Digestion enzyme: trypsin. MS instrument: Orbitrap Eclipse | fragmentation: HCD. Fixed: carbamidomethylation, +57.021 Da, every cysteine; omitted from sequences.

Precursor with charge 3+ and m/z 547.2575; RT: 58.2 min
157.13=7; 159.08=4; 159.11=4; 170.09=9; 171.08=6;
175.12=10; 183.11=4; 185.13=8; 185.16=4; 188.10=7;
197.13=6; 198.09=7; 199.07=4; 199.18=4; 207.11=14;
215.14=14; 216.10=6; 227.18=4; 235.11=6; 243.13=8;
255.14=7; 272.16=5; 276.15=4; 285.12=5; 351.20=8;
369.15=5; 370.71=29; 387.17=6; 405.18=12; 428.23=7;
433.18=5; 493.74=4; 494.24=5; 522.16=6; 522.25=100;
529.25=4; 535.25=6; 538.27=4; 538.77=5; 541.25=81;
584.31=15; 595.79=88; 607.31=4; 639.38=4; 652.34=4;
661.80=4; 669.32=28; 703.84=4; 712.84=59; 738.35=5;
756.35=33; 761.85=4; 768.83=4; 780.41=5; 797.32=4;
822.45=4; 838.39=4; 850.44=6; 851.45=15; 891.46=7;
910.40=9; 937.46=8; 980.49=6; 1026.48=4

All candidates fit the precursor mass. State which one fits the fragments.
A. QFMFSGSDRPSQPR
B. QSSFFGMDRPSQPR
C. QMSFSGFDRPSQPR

B.

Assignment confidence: 99%
Marked peaks: 175.12 [y1 +R], 584.31 [y5], 370.71 [y6++ +R], 428.23 [y7++ +D], 493.74 [y8++ +M], 522.25 [y9++ +G], 595.79 [y10++ +F], 669.32 [y11++ +F], 712.84 [y12++ +S], 756.35 [y13++ +S], 216.10 [b2 +QS], 255.14 [y2-NH3], 1026.48 [y9-NH3], 703.84 [y12-H2O++], 198.09 [b2-H2O], 199.07 [b2-NH3], 285.12 [b3-H2O], 433.18 [b4-NH3], 188.10 [a2], 541.25 [parent-H2O+++], 207.11 [int(SF-CO)], 235.11 [int(SF)]